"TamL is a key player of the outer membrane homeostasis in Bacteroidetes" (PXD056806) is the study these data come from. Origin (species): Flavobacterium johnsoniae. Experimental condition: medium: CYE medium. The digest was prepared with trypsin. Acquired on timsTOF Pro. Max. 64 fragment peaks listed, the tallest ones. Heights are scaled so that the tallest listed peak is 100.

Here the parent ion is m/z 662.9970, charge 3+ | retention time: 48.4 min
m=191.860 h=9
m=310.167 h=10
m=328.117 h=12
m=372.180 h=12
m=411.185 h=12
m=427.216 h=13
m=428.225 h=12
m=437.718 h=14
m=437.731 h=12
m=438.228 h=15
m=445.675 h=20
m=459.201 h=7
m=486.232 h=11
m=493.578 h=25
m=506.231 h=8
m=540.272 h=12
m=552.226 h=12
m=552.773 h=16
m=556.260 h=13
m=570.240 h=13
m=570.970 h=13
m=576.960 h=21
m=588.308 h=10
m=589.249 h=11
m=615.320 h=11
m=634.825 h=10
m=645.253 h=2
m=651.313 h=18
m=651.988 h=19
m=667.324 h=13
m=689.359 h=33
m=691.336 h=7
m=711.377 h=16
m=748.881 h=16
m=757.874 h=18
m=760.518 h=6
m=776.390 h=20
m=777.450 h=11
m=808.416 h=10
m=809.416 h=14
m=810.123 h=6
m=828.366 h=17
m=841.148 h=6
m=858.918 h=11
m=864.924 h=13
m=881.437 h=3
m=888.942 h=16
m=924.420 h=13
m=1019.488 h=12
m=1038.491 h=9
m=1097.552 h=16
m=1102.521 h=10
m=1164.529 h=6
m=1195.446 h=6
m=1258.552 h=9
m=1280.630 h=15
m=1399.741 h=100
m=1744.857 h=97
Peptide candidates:
1) EIETDLGKPMPSTGNLER (prob. 90%)
Modifications: none | Elemental formula: C83H139N23O31S | Precursor mass error: -1.8 ppm | From protein: Uracil-DNA glycosylase (ung, A5FFT1) | Order not fixed by the main ion series: E1-I2, T4-D5, L6-G7, K8-P11, G14-R18
Peak assignments:
y13: 1399.741
y16: 1744.857
y6: 689.359
y7: 776.390
y14-H2O 2+: 748.881
b12-H2O: 1280.630
b5-H2O: 570.240
y8-H2O 2+: 428.225
b3: 372.180
y11 2+: 615.320
y5: 588.308
y12-H2O 2+: 634.825
y15 2+: 808.416
b13-H2O 2+: 691.336